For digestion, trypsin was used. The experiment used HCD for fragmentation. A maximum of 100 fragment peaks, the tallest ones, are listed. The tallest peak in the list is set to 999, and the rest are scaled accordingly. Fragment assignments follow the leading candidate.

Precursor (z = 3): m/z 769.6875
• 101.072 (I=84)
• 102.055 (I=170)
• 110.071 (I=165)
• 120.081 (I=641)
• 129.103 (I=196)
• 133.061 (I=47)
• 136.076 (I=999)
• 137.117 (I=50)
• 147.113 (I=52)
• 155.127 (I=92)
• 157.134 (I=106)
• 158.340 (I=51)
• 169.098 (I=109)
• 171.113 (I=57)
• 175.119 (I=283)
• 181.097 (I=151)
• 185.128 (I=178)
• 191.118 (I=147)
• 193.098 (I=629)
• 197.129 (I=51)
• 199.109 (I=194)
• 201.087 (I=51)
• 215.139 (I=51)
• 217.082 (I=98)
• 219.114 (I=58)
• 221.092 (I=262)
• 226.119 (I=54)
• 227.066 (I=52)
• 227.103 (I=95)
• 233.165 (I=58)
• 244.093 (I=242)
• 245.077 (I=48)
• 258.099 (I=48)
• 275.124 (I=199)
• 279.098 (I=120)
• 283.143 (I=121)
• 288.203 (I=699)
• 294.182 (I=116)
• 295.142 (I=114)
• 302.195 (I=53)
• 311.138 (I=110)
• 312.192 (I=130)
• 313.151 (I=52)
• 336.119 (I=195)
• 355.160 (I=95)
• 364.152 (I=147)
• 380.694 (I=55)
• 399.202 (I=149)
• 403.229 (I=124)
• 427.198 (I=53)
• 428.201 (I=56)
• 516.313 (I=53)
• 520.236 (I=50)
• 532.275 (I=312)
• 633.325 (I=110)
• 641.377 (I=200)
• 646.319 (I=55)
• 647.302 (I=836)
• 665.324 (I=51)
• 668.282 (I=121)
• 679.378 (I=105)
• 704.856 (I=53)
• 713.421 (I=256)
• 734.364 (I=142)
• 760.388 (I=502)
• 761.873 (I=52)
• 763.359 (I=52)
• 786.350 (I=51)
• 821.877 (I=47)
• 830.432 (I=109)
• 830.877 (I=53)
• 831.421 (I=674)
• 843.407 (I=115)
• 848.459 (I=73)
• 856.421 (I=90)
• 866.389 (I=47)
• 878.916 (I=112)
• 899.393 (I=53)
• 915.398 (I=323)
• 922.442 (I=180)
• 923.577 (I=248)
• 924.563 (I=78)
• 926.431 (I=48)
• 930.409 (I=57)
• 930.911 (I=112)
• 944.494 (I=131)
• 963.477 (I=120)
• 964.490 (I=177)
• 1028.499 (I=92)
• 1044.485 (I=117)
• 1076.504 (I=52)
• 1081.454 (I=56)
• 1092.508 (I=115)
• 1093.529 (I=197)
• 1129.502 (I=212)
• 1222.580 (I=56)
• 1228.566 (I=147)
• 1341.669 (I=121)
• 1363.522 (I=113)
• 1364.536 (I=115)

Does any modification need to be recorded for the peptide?
Yes; deamidation on N16.

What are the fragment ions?
175.12 is y1 | 288.20 is y2 | 403.23 is y3 | 532.28 is y4 | 647.30 is y5 | 760.39 is y6 | 380.69 is y6++ | 831.42 is y7 | 944.49 is y8 | 1222.58 is y10 | 761.87 is y13++ | 843.41 is y14++ | 878.92 is y15++ | 922.44 is y16++ | 221.09 is b2 | 336.12 is b3 | 1363.52 is b12 | 830.88 is b15++ | 821.88 is b15-H2O++ | 193.10 is a2 | 157.13 is internal IA-CO | 185.13 is internal IA | 217.08 is internal N(+0.98)E-CO | 227.07 is internal N(+0.98)E-H2O | 244.09 is internal DQ | 245.08 is internal N(+0.98)E | 279.10 is internal YD | 101.07 is imm Q | 102.06 is imm E | 136.08 is imm Y | 1364.54 is b12 13C

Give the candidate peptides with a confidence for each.
GYDQSAYDGKDYIALN(+0.98)EDLR (confidence 99%)